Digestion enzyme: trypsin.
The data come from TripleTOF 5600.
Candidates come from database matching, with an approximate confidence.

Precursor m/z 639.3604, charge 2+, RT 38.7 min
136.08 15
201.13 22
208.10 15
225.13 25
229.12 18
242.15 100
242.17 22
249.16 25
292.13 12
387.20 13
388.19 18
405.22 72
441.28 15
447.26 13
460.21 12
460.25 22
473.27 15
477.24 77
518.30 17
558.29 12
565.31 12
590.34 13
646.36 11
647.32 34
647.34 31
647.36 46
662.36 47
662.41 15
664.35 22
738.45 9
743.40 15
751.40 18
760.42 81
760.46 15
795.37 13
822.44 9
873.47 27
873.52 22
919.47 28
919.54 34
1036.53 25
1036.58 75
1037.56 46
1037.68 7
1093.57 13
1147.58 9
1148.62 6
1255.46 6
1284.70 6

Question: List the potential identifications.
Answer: LQYLLGISNEK - 0.99

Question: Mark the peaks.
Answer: 136.08 immonium Y, 201.13 int. IS, 242.15 b2, 292.13 int. QY, 387.20 b3-H2O, 388.19 b3-NH3, 405.22 b3, 447.26 int. YLLG, 460.21 y4-NH3, 477.24 y4, 518.30 b4, 647.34 y6, 743.40 y7-NH3, 760.42 y7, 873.52 y8, 1036.58 y9, 1037.56 y9 13C

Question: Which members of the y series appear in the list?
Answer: y4, y6, y7, y8 and y9.